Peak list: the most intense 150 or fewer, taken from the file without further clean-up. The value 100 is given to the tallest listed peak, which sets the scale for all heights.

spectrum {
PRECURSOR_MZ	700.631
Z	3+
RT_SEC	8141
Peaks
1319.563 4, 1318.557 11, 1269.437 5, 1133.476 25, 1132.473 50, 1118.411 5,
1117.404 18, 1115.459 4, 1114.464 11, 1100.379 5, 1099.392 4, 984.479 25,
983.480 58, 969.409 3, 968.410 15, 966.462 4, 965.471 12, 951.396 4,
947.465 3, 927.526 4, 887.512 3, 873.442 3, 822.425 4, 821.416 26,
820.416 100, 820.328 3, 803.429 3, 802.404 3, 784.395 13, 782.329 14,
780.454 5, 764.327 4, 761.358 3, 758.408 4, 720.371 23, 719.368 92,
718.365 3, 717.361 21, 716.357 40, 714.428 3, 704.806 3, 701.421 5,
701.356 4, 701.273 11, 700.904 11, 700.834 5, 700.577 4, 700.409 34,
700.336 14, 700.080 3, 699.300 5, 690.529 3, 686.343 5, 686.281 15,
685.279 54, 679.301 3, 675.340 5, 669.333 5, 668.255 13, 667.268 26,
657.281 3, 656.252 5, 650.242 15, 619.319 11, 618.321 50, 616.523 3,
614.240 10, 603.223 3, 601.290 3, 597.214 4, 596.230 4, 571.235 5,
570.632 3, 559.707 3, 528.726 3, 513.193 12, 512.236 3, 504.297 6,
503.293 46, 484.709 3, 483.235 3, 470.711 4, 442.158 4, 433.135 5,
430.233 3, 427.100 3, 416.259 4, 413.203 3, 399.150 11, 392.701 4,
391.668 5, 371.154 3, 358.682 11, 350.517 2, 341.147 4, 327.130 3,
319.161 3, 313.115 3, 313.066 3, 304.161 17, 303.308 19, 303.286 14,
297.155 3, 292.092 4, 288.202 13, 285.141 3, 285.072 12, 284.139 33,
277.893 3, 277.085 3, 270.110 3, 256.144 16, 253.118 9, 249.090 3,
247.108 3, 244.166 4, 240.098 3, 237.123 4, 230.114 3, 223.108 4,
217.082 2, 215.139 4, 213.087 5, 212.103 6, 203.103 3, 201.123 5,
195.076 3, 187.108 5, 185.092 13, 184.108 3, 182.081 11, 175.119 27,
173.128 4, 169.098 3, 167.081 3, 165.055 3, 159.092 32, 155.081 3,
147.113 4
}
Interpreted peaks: [(175.119, "y(1)"), (288.202, "y(2)"), (416.259, "y(3)"), (503.293, "y(4)"), (618.321, "y(5)"), (719.368, "y(6)"), (820.416, "y(7)"), (983.480, "y(8)"), (1132.473, "y(9)"), (1318.557, "y(10)"), (212.103, "b(2)"), (327.130, "b(3)"), (513.193, "b(5)"), (614.240, "b(6)"), (685.279, "b(7)"), (782.329, "b(8)"), (968.410, "b(9)"), (1117.404, "b(10)"), (601.290, "y(5)-NH3"), (802.404, "y(7)-H2O"), (965.471, "y(8)-H2O"), (483.235, "y(8)-H2O²⁺"), (1114.464, "y(9)-H2O"), (195.076, "b(2)-NH3"), (596.230, "b(6)-H2O"), (597.214, "b(6)-NH3"), (667.268, "b(7)-H2O"), (668.255, "b(7)-NH3"), (764.327, "b(8)-H2O"), (1099.392, "b(10)-H2O"), (1100.379, "b(10)-NH3"), (184.108, "a(2)"), (657.281, "a(7)"), (169.098, "internal AP"), (185.092, "internal PD-CO"), (203.103, "internal TT"), (213.087, "internal PD"), (217.082, "internal TD"), (256.144, "internal PW-CO"), (270.110, "internal PDG"), (284.139, "internal PW"), (285.072, "internal C[Methylthio]Y-CO"), (313.066, "internal C[Methylthio]Y"), (399.150, "internal PDGE"), (433.135, "internal PWC[Methylthio]"), (571.235, "internal PDGETA"), (159.092, "Imm-W"), (285.141, "internal PW M+1"), (504.297, "y(4) M+1"), (619.319, "y(5) M+1"), (686.281, "b(7) M+1"), (720.371, "y(6) M+1"), (821.416, "y(7) M+1"), (822.425, "y(7) M+2"), (969.409, "b(9) M+1"), (984.479, "y(8) M+1"), (1115.459, "y(9)-H2O M+1"), (1118.411, "b(10) M+1"), (1133.476, "y(9) M+1"), (1319.563, "y(10) M+1")]
Top hit: NPDGETAPWC[Methylthio]YTTDSQLR
Probability: 95%
PTMs: methylthio (MMTS) blocking on C10; Chemical formula: C88H130N24O32S2; Theoretical neutral mass: 2098.8724 Da; Share of listed intensity explained: 68%; Bond coverage: 15 of 17; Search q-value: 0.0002; Order not fixed by the main ion series: N1-P2, G4-E5

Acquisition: Taxonomy: Mus musculus. Sample conditions: strain: TSGFP trophoblast stem cell line; material: trophoblast stem cells; genotype: Tbl1x-3xFlag overexpression; treatment: PD0325901; dose: 3 µM; extract: anti-FLAG co-immunoprecipitation of nuclear extract, on-bead digest; method: Q Exactive HF. Digest: trypsin. Precursor fragmentation: HCD.